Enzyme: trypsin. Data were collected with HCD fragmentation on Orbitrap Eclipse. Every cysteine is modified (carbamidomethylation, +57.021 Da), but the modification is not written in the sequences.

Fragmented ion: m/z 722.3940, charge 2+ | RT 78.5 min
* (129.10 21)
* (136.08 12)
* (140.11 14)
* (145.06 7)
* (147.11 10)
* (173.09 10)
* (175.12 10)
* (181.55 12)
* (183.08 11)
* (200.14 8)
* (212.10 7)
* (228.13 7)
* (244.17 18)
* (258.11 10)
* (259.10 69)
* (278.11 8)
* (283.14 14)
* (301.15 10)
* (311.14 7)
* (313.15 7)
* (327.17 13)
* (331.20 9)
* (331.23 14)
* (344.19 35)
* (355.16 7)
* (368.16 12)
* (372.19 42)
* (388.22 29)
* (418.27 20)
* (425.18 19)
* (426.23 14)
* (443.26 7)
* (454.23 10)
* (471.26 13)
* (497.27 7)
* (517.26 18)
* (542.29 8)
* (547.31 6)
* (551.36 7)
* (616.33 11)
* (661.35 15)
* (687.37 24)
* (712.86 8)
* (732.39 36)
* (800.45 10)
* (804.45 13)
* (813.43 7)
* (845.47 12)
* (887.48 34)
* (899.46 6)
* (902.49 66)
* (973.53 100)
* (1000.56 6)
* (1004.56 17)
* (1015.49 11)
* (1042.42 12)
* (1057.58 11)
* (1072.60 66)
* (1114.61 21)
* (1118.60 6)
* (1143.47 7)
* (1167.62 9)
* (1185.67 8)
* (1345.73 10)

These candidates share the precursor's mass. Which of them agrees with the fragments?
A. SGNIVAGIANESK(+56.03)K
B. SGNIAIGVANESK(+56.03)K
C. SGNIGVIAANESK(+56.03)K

SGNIVAGIANESK(+56.03)K, labeled A. How many b and y ions match? 15 for A, 11 for B and 11 for C.

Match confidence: fairly confident
Fragment annotation:
129.10: y1-18
145.06: b2
147.11: y1
200.14: NI-28 internal
228.13: NI internal
259.10: b3
331.23: y2
344.19: a4
355.16: b4-17
372.19: b4
418.27: y3
443.26: a5
454.23: b5-17
471.26: b5
542.29: b6
547.31: y4
661.35: y5
732.39: y6
845.47: y7
902.49: y8
973.53: y9
1072.60: y10